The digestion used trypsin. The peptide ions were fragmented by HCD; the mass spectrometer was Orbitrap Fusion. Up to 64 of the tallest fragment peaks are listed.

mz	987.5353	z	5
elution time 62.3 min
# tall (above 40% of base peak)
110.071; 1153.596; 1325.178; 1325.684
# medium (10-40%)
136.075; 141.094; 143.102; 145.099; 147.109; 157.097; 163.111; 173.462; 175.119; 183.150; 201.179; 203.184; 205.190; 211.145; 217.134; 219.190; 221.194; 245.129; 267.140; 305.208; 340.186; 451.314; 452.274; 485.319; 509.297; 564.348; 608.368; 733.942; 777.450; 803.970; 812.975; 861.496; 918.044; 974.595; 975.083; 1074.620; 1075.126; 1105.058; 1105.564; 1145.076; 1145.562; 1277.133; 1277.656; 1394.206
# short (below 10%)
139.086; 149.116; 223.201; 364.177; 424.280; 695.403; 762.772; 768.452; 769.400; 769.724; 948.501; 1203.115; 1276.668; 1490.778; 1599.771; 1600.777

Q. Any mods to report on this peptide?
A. Affirmative: an iTRAQ 8-plex tag on the N-terminus and an iTRAQ 8-plex tag on K5.

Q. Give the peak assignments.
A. 175.119 = y1, 948.501 = y9, 1599.771 = y14, 1105.058 = y20++, 1153.596 = y21++, 769.400 = y21+++, 1203.115 = y22++, 1276.668 = y23++, 1325.178 = y24++, 452.274 = b1, 509.297 = b2, 608.368 = b3, 695.403 = b4, 564.348 = b5++, 733.942 = b8++, 777.450 = b9++, 812.975 = b10++, 861.496 = b11++, 918.044 = b12++, 974.595 = b13++, 1074.620 = b15++, 245.129 = y4-NH3++, 1145.076 = y21-NH3++, 768.452 = b9-H2O++, 803.970 = b10-H2O++, 424.280 = a1, 157.097 = internal GV, 183.150 = internal PL-CO, 211.145 = internal PL, 340.186 = internal PLE, 110.071 = immonium H, 136.075 = immonium Y, 1075.126 = b15++ isotope, 1105.564 = y20++ isotope, 1325.684 = y24++ isotope, 1600.777 = y14 isotope

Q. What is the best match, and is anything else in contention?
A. (itraq8)-FGVSK(itraq8)PLESAPIIAEHPFVPPSAPTRPEVYYVSANAMSIR (confidence 99%)

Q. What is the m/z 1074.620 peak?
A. m/z 1074.620 corresponds to b15++, i.e. the first 15 residues (FGVSKPLESAPIIAE), charge 2+.